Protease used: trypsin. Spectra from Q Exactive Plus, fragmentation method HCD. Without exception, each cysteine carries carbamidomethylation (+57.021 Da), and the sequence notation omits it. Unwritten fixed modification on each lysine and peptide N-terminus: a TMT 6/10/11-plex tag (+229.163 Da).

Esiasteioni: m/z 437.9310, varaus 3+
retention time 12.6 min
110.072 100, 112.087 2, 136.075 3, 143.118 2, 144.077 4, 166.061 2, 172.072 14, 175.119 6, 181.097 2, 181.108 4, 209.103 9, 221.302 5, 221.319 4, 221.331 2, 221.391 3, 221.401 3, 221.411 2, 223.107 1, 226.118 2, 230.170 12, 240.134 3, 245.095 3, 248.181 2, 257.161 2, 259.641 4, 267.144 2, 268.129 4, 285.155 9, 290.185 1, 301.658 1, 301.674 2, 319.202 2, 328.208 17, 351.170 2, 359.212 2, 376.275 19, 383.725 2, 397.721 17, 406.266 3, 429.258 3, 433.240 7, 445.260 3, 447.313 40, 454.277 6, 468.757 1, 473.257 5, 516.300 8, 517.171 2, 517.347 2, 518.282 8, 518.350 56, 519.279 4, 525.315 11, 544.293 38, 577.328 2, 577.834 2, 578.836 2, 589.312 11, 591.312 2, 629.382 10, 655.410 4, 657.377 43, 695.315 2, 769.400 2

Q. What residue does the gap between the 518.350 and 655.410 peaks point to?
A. The spacing of 137.060 matches histidine (H), whose residue mass is 137.059.

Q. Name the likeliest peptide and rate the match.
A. EGGAIHAAK 99%

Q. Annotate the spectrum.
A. immonium H = 110.072; int(HA-CO) = 181.108; int(HA) = 209.103; cleaved tag = 230.170; y4++ = 328.208; b1 = 359.212; y1 = 376.275; b6++ = 397.721; b7++ = 433.240; a3 = 445.260; y2 = 447.313; b8++ = 468.757; b3 = 473.257; a4 = 516.300; y3 = 518.350; b4 = 544.293; a5 = 629.382; y4 = 655.410; b5 = 657.377